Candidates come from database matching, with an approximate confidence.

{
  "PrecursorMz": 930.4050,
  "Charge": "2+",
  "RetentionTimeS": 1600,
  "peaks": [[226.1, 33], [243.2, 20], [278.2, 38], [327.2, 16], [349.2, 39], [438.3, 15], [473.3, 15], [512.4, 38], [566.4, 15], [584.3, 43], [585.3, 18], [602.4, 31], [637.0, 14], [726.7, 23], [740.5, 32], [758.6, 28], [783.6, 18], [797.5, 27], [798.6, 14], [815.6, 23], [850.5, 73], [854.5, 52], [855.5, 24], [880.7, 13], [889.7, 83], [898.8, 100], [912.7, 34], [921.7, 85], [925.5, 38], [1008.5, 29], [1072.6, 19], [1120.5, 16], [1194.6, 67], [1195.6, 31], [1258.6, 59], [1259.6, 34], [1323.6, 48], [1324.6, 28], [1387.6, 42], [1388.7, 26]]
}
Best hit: ETNKEGEM[Oxidation]AGGPMYAMK, high
Molecular formula: C76H122N20O28S3
Precursor mass error: +3.0 ppm
Intensity explained: 53%
Bond coverage: 12 of 16
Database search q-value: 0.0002
Observed mass: 1858.795 Da
Fragment assignments:
mz,ion
278.2,y2
349.2,y3
512.4,y4
740.5,y6
797.5,y7
854.5,y8
925.5,y9
1072.6,y10
1258.6,y12
1387.6,y13
758.6,y14++
815.6,y15++
473.3,b4
602.4,b5
1120.5,b11
327.2,b3-H2O
584.3,b5-H2O
921.7,precursor-H2O++
798.6,y7 13C
855.5,y8 13C
1259.6,y12 13C
1388.7,y13 13C

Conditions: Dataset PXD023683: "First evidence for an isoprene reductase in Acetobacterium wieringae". Sample conditions: organism: enrichment culture (Acetobacterium wieringae and Comamonas sp.); material: cells; medium: H2/bicarbonate minimal medium; treatment: no isoprene; time: 10 days. Protease: trypsin. The mass spectrometer used was Orbitrap Fusion Lumos, with HCD as the fragmentation method. MS2 resolution: low (0.5 m/z tolerance).